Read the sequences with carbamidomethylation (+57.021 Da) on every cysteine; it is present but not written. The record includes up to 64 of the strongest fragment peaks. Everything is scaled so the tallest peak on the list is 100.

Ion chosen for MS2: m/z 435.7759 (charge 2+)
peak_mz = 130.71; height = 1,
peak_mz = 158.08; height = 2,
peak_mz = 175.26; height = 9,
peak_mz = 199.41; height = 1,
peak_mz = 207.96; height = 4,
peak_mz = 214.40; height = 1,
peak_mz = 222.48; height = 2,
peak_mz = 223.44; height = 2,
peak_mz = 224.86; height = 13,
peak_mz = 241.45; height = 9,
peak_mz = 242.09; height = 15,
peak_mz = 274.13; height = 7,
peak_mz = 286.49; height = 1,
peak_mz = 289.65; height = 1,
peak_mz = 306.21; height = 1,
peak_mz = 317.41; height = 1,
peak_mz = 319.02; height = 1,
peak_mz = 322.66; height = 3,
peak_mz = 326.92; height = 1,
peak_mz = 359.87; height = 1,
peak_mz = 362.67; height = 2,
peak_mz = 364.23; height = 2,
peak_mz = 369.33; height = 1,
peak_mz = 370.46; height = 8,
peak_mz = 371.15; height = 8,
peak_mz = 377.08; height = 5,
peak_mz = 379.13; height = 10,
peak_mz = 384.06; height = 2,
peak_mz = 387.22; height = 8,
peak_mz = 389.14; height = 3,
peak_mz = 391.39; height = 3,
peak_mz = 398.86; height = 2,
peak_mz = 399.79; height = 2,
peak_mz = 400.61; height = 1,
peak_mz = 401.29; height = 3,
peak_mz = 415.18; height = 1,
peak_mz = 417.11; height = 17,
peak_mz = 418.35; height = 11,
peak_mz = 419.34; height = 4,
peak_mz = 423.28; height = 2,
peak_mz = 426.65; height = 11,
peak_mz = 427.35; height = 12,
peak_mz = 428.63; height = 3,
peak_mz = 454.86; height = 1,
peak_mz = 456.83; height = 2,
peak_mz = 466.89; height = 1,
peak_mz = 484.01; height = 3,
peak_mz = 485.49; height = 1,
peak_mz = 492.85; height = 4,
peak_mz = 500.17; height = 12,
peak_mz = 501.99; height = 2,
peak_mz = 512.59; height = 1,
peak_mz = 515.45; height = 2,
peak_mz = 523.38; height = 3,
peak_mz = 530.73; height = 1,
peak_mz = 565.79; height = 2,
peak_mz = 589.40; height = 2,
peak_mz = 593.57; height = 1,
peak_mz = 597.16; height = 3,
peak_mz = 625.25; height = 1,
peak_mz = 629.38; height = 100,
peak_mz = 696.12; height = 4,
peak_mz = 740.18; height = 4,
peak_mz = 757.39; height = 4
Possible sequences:
1. LQELLVR 99%
Elemental formula: C39H71N11O11
Intensity explained: 53%
Bonds covered: 6 of 6
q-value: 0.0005
Marked peaks:
peak_mz = 130.71; height = 1; assignment = ?,
peak_mz = 158.08; height = 2; assignment = ?,
peak_mz = 175.26; height = 9; assignment = y_1,
peak_mz = 199.41; height = 1; assignment = ?,
peak_mz = 207.96; height = 4; assignment = ?,
peak_mz = 214.40; height = 1; assignment = ?,
peak_mz = 222.48; height = 2; assignment = ?,
peak_mz = 223.44; height = 2; assignment = ?,
peak_mz = 224.86; height = 13; assignment = ?,
peak_mz = 241.45; height = 9; assignment = ?,
peak_mz = 242.09; height = 15; assignment = b_2,
peak_mz = 274.13; height = 7; assignment = y_2,
peak_mz = 286.49; height = 1; assignment = ?,
peak_mz = 289.65; height = 1; assignment = ?,
peak_mz = 306.21; height = 1; assignment = ?,
peak_mz = 317.41; height = 1; assignment = ?,
peak_mz = 319.02; height = 1; assignment = ?,
peak_mz = 322.66; height = 3; assignment = ?,
peak_mz = 326.92; height = 1; assignment = ?,
peak_mz = 359.87; height = 1; assignment = ?,
peak_mz = 362.67; height = 2; assignment = ?,
peak_mz = 364.23; height = 2; assignment = ?,
peak_mz = 369.33; height = 1; assignment = ?,
peak_mz = 370.46; height = 8; assignment = ?,
peak_mz = 371.15; height = 8; assignment = b_3,
peak_mz = 377.08; height = 5; assignment = ?,
peak_mz = 379.13; height = 10; assignment = y_6++,
peak_mz = 384.06; height = 2; assignment = ?,
peak_mz = 387.22; height = 8; assignment = y_3,
peak_mz = 389.14; height = 3; assignment = ?,
peak_mz = 391.39; height = 3; assignment = ?,
peak_mz = 398.86; height = 2; assignment = ?,
peak_mz = 399.79; height = 2; assignment = ?,
peak_mz = 400.61; height = 1; assignment = ?,
peak_mz = 401.29; height = 3; assignment = ?,
peak_mz = 415.18; height = 1; assignment = ?,
peak_mz = 417.11; height = 17; assignment = ?,
peak_mz = 418.35; height = 11; assignment = ?,
peak_mz = 419.34; height = 4; assignment = ?,
peak_mz = 423.28; height = 2; assignment = ?,
peak_mz = 426.65; height = 11; assignment = p-H2O++,
peak_mz = 427.35; height = 12; assignment = ?,
peak_mz = 428.63; height = 3; assignment = ?,
peak_mz = 454.86; height = 1; assignment = ?,
peak_mz = 456.83; height = 2; assignment = ?,
peak_mz = 466.89; height = 1; assignment = ?,
peak_mz = 484.01; height = 3; assignment = ?,
peak_mz = 485.49; height = 1; assignment = ?,
peak_mz = 492.85; height = 4; assignment = ?,
peak_mz = 500.17; height = 12; assignment = y_4,
peak_mz = 501.99; height = 2; assignment = ?,
peak_mz = 512.59; height = 1; assignment = ?,
peak_mz = 515.45; height = 2; assignment = ?,
peak_mz = 523.38; height = 3; assignment = ?,
peak_mz = 530.73; height = 1; assignment = ?,
peak_mz = 565.79; height = 2; assignment = ?,
peak_mz = 589.40; height = 2; assignment = ?,
peak_mz = 593.57; height = 1; assignment = ?,
peak_mz = 597.16; height = 3; assignment = b_5,
peak_mz = 625.25; height = 1; assignment = ?,
peak_mz = 629.38; height = 100; assignment = y_5,
peak_mz = 696.12; height = 4; assignment = ?,
peak_mz = 740.18; height = 4; assignment = ?,
peak_mz = 757.39; height = 4; assignment = y_6

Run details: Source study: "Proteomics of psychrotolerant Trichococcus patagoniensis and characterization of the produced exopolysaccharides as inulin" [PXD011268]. Species of origin: Trichococcus patagoniensis. Experimental condition: strain: DSM 18806T; material: cells; treatment: growth at 30 °C; extract: French press lysate, in-gel tryptic digest; fraction: gel slice c. For digestion, trypsin was used. Fragmentation by CID; spectra measured on LTQ Orbitrap. Fragment masses are of low resolution, good to about 0.5 m/z.